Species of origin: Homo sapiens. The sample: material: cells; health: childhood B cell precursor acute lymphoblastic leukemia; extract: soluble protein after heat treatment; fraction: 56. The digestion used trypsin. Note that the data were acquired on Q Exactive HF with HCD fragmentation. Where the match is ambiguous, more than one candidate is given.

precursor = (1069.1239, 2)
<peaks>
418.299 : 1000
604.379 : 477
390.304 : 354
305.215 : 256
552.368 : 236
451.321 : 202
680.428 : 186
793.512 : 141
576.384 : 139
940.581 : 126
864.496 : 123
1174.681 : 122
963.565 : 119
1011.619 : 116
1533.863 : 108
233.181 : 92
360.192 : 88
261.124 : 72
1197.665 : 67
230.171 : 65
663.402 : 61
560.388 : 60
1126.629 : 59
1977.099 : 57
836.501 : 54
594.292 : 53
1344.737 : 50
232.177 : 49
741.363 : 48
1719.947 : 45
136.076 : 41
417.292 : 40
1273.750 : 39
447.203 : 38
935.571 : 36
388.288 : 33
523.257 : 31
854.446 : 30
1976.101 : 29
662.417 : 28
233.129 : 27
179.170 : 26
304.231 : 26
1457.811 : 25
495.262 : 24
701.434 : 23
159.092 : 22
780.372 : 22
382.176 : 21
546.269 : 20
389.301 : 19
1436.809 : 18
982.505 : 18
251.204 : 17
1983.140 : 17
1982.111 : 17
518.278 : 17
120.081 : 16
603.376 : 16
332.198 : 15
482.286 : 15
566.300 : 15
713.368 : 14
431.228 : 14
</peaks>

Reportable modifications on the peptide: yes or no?
Yes. The peptide carries the following: a TMTpro tag on the N-terminus and a TMTpro tag on K12.

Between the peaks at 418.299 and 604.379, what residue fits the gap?
The gap is 186.080, which matches tryptophan (W), residue mass 186.079.

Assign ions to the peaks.
451.321: y1 +K[TMTpro], 552.368: y2 +T, 680.428: y3 +Q, 793.512: y4 +L, 940.581: y5 +F, 1011.619: y6 +A, 1174.681: y7 +Y, 1273.750: y8 +V, 1436.809: y9 +Y, 1533.863: y10 +P, 1719.947: y11 +W, 418.299: b1 +[TMTpro]-I, 604.379: b2 +W, 701.434: b3 +P, 864.496: b4 +Y, 963.565: b5 +V, 1126.629: b6 +Y, 1197.665: b7 +A, 1344.737: b8 +F, 1457.811: b9 +L, 662.417: y3-H2O, 663.402: y3-NH3, 390.304: a1, 576.384: a2, 836.501: a4, 935.571: a5, 233.129: int PY-CO, 261.124: int PY, 332.198: int AFL, 360.192: int PYV, 382.176: int YAF, 447.203: int WPY, 495.262: int YAFL, 523.257: int PYVY, 546.269: int WPYV, 594.292: int PYVYA, 741.363: int PYVYAF, 120.081: immonium F, 136.076: immonium Y, 159.092: immonium W, 305.215: intact tag

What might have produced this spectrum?
[TMTpro]-IWPYVYAFLQTK[TMTpro], probability 0.99

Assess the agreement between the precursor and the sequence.
We calculate m/z 1069.1207, so the error is +3.0 ppm.

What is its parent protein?
GTP:AMP phosphotransferase AK3, mitochondrial (AK3, Q9UIJ7), residues 204 to 215.